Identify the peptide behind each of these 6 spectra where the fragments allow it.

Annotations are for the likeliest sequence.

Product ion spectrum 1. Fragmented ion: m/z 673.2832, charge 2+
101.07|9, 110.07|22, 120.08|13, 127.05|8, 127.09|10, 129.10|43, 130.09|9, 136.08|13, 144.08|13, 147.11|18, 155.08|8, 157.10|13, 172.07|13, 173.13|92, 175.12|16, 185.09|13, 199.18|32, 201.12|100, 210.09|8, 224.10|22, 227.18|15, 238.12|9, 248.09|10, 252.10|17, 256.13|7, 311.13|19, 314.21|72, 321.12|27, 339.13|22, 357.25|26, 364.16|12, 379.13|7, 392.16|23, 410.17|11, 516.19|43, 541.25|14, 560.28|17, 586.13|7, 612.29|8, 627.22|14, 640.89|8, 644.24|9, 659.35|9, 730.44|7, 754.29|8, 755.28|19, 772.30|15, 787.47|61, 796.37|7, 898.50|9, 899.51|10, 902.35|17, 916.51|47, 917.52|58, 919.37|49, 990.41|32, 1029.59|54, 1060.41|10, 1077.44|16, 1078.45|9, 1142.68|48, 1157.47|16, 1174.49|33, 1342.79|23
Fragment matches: y(2) at 248.09 | y(3) at 379.13 | y(4) at 516.19 | y(5) at 644.24 | y(6) at 772.30 | y(7) at 919.37 | y(8) at 990.41 | y(9) at 1077.44 | y(10) at 1174.49 | b(2) at 172.07 | y(5)-NH3 at 627.22 | y(6)-H2O at 754.29 | y(6)-NH3 at 755.28 | y(7)-NH3 at 902.35 | y(9)-NH3 at 1060.41 | y(10)-NH3 at 1157.47 | b(3)-NH3 at 252.10 | b(4)-NH3 at 339.13 | b(5)-NH3 at 410.17 | a(2) at 144.08 | internal PSA-H2O at 238.12 | internal PSA at 256.13 | internal FQQH at 541.25 | immonium Q at 101.07 | immonium H at 110.07 | immonium F at 120.08
First choice: NGPSAFQQHMND (0.99)
Error: +0.1 ppm
Source protein: STI1 domain-containing protein (Tb06.4F7.320, Q585Z8)
Termini: one end was not made by the enzyme
Residues whose order the peaks leave open: N1-G2, N11-D12

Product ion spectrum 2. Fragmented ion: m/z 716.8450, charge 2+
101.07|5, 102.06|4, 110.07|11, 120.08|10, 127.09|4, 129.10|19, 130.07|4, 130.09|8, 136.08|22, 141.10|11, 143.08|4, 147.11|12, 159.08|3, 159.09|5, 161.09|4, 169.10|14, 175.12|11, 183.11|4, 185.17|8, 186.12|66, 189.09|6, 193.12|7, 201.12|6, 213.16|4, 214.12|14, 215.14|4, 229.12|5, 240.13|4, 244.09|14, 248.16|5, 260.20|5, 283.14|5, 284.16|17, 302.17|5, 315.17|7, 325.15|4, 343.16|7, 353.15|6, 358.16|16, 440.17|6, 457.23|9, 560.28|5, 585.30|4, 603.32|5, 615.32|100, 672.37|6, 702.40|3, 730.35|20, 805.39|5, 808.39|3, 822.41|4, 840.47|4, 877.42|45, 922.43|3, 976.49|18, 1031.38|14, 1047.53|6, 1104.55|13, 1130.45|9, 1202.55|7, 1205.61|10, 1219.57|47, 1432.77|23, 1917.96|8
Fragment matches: y(1) at 175.12 | y(6) at 615.32 | y(7) at 730.35 | y(8) at 877.42 | y(9) at 976.49 | y(10) at 1047.53 | y(11) at 1104.55 | y(12) at 1219.57 | b(2) at 214.12 | y(12)-NH3 at 1202.55 | b(5)-NH3 at 440.17 | a(2) at 186.12 | internal TG at 159.08 | internal N(deam)GA at 244.09 | internal VN(deam)GA at 343.16 | immonium Q at 101.07 | immonium F at 120.08
First choice: NVN(deam)GAVFDPTGQGR (0.99)
Error: +0.8 ppm
Source protein: Intraflagellar transport protein IFT88, putative (Tb11.55.0006, Q386Y0)
Residues whose order the peaks leave open: N1-V2, P9-G13

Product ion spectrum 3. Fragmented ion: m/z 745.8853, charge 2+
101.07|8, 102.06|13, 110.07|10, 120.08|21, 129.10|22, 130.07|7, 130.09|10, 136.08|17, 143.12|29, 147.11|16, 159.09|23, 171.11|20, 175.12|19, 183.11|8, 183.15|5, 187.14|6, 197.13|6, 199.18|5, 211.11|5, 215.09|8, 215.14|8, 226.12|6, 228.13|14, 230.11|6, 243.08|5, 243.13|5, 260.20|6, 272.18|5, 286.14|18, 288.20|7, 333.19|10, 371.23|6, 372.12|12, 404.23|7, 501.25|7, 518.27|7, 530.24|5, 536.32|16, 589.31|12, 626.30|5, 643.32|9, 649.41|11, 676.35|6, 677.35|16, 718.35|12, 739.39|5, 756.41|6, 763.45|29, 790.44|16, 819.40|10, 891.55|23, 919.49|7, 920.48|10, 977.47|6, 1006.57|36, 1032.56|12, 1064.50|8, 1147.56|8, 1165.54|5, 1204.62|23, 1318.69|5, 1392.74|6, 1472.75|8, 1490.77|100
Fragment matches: y(1) at 175.12 | y(2) at 288.20 | y(4) at 536.32 | y(5) at 649.41 | y(6) at 763.45 | y(7) at 891.55 | y(8) at 1006.57 | b(2) at 243.08 | b(3) at 372.12 | a(2) at 215.09 | parent at 1490.77 | immonium E at 102.06 | immonium F at 120.08
First choice: C(pyrocam)VEIDKNITFLR (0.75)

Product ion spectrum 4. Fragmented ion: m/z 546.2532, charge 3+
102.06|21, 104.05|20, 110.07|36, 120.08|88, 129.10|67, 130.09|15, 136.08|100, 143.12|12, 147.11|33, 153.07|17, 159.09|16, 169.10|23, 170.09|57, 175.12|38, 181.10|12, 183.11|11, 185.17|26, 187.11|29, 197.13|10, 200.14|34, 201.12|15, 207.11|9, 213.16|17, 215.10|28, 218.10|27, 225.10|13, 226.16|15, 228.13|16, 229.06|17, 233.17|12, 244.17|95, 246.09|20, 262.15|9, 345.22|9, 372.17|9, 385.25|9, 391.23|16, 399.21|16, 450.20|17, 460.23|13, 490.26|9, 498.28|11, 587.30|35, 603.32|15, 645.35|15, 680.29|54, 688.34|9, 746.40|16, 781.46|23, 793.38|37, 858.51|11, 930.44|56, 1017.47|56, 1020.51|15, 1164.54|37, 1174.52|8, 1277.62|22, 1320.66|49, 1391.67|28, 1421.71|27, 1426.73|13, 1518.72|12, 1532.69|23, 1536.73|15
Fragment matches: y(1) at 147.11 | y(3) at 450.20 | y(5) at 680.29 | y(6) at 793.38 | y(7) at 930.44 | y(8) at 1017.47 | y(9) at 1164.54 | y(10) at 1277.62 | y(11) at 1391.67 | b(2) at 246.09 | y(1)-H2O at 129.10 | y(1)-NH3 at 130.09 | b(2)-NH3 at 229.06 | a(2) at 218.10 | internal FSH at 372.17 | immonium E at 102.06 | immonium M at 104.05 | immonium H at 110.07 | immonium F at 120.08
First choice: NMNLFSHITEC(pam)EK (0.75)

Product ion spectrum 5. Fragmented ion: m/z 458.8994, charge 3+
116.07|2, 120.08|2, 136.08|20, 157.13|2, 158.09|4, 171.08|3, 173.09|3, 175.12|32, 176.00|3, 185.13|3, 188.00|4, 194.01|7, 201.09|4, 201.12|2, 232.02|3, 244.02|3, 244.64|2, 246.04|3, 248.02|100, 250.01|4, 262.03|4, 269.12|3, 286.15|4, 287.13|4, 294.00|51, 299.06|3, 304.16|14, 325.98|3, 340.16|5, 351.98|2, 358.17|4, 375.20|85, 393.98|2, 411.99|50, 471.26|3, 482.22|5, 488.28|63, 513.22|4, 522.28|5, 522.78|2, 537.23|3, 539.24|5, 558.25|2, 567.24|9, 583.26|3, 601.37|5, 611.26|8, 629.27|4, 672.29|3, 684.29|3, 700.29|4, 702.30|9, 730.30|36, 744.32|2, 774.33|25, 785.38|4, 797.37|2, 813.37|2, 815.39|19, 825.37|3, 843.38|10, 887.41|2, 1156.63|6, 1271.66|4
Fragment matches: y(1) at 175.12 | y(2) at 304.16 | y(3) at 375.20 | y(4) at 488.28 | y(4)++ at 244.64 | y(5) at 601.37 | b(6) at 611.26 | b(7) at 774.33 | b(8) at 887.41 | y(1)-NH3 at 158.09 | y(2)-H2O at 286.15 | y(2)-NH3 at 287.13 | y(3)-NH3 at 358.17 | y(4)-NH3 at 471.26 | a(6) at 583.26 | immonium Y at 136.08
First choice: TDISVAYLLAER + an aluminium ion in place of three protons (+23.958 Da) (site open) (0.90)
Source protein: Sodium stibogluconate resistance protein (Tb07.27E10.660, Q57ZF5)

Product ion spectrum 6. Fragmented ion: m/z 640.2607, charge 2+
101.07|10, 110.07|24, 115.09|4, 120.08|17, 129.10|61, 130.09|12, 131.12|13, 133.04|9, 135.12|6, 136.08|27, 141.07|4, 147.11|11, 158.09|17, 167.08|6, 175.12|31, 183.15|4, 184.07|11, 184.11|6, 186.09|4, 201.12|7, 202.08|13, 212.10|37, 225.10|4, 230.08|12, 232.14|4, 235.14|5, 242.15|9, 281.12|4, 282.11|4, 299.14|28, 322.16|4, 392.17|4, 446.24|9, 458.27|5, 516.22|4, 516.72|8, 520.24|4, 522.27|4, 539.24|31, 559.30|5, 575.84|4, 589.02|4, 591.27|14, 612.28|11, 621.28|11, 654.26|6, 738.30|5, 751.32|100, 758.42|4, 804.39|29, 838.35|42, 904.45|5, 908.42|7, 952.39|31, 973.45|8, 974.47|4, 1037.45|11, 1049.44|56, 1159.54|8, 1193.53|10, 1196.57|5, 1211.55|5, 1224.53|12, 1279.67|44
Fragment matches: y(1) at 175.12 | y(2) at 232.14 | y(3) at 392.17 | y(4) at 539.24 | y(5) at 654.26 | y(6) at 751.32 | y(7) at 838.35 | y(8) at 952.39 | y(9) at 1049.44 | b(2) at 230.08 | y(1)-NH3 at 158.09 | y(9)-H2O++ at 516.22 | y(9)-NH3++ at 516.72 | a(2) at 202.08 | a(3) at 299.14 | internal PN-CO at 184.11 | internal PN at 212.10 | immonium F at 120.08 | immonium C(cam) at 133.04
First choice: NDPNSPDFC(cam)GR picked at isotope +1 (0.99)
Source protein: Uncharacterized protein (Tb11.02.5080, Q384U8)
Residues whose order the peaks leave open: N1-D2

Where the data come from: The sample analysed here came from Trypanosoma brucei. BioID streptavidin enrichment; short SDS-PAGE single band, reduction, alkylation, in-gel trypsin digest; nanoLC C18 108 min gradient on Q Exactive, positive mode, top-12 data-dependent HCD. Digestion: trypsin. MS instrument: Q Exactive. Fragment peaks have been charge-reduced to 1+ wherever their charge could be determined.